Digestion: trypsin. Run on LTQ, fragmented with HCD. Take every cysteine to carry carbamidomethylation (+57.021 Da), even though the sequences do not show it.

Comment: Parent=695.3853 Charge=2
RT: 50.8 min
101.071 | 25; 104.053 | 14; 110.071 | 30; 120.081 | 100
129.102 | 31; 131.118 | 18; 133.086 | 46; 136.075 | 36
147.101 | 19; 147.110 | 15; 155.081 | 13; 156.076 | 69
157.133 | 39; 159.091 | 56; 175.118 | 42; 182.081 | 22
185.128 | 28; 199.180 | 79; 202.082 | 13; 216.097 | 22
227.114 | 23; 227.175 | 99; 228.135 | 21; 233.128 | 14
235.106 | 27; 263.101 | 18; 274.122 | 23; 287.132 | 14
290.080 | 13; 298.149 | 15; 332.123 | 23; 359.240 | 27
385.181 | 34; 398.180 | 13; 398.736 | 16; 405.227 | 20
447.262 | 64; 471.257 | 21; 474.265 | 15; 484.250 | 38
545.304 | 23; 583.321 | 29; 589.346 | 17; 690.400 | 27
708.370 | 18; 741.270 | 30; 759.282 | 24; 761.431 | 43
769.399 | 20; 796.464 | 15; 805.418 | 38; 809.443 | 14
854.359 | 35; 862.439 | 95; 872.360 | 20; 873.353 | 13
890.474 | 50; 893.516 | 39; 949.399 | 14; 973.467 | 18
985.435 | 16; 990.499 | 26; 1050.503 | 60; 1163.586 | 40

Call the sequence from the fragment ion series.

The 2+ precursor at m/z 695.3853 corresponds to a neutral mass of 1388.756 Da.

y-ion series, C-terminus onward, starting at 19.018 (water plus a proton):
y1 175.118: +156.100 = R
y3 405.227: +230.109 = tentatively E + T, or M + V, order unknown
y5 589.346: +184.119 = tentatively A + L/I, order unknown
y6 690.400: +101.054 = T
y7 761.431: +71.031 = A
y8 890.474: +129.043 = E
y9 1050.503: +160.029 = C(+57.02)
y10 1163.586: +113.083 = L/I
From the last y ion to the intact peptide (MH+): 226.18 = a gap consistent with L/I + L/I

Partial sequence: <gap 226.18>LCEAT<gap 184.119><gap 230.109>R. I and L are not distinguished.

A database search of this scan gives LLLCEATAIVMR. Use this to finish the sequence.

LL accounts for the 226.18 gap (calc. 226.168).
AI accounts for the 184.119 gap (calc. 184.121).
VM accounts for the 230.109 gap (calc. 230.109).
Total: 1388.752 Da calculated, 1388.756 Da from the precursor.

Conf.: near certain
Peaks accounted for: 104.05 imm(M), 175.12 y1, 199.18 a2, 227.18 b2, 405.23 y3, 589.35 y5, 690.40 y6, 761.43 y7, 890.47 y8, 1050.50 y9, 1163.59 y10